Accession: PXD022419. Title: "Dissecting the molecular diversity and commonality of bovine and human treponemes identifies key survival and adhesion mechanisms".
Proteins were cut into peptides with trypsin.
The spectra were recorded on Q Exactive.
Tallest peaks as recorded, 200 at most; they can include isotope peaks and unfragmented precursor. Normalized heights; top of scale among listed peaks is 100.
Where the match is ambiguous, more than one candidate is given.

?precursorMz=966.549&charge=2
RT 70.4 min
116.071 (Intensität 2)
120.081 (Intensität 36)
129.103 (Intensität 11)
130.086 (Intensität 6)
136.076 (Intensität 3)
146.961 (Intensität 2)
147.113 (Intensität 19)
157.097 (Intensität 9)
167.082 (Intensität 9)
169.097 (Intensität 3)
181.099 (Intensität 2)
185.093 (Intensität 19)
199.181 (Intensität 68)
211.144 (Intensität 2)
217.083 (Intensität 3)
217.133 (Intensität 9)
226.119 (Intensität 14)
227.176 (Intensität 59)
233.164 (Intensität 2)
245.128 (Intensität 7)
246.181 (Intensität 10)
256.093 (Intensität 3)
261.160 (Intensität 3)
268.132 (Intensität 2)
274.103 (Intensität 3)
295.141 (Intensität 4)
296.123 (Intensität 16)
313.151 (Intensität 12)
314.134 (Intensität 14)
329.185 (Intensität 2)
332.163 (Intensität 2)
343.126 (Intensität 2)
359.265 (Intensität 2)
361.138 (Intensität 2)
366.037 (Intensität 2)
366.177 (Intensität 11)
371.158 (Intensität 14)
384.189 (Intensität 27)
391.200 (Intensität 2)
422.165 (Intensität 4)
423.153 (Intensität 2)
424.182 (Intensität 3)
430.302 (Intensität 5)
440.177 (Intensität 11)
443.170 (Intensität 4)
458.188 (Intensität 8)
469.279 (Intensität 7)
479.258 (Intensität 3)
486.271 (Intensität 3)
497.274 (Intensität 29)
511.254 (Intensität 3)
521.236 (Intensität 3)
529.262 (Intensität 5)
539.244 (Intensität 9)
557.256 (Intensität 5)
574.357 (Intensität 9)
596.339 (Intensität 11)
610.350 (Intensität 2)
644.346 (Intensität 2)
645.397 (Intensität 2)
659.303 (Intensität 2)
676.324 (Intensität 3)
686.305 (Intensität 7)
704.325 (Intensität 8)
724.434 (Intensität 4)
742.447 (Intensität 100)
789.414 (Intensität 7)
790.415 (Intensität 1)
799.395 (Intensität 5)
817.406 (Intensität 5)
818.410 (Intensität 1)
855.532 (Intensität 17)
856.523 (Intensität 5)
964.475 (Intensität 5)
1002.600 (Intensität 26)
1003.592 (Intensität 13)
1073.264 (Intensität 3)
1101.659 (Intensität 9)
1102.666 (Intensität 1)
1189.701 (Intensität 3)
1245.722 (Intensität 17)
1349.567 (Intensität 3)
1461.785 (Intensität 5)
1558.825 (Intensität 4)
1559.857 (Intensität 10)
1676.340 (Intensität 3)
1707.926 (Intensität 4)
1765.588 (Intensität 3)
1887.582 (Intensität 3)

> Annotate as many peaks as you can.
147.11 is y1 | 246.18 is y2 | 359.27 is y3 | 430.30 is y4 | 574.36 is y6 | 645.40 is y7 | 742.45 is y8 | 855.53 is y9 | 1002.60 is y10 | 1101.66 is y11 | 1245.72 is y13 | 1461.79 is y15 | 227.18 is b2 | 129.10 is y1-H2O | 130.09 is y1-NH3 | 724.43 is y8-H2O | 199.18 is a2 | 157.10 is internal-PS-CO | 167.08 is internal-PS-H2O | 169.10 is internal-PA | 185.09 is internal-PS | 211.14 is internal-LP | 217.08 is internal-SE | 217.13 is internal-FP-CO | 226.12 is internal-PAG | 233.16 is internal-IF-CO | 245.13 is internal-FP | 256.09 is internal-SEG-H2O | 261.16 is internal-IF | 274.10 is internal-SEG | 296.12 is internal-PSE-H2O | 313.15 is internal-PAGS | 314.13 is internal-PSE | 329.19 is internal-GSAI | 332.16 is internal-FPS | 361.14 is internal-SEGS | 371.16 is internal-PSEG | 384.19 is internal-PAGSA | 391.20 is internal-GSVF | 458.19 is internal-PSEGS | 497.27 is internal-PAGSAI | 557.26 is internal-PSEGSV | 120.08 is imm(F) | 1102.67 is y11 iso1

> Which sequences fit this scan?
IIFPSEGSVFLPAGSAIVK (very high, 99%)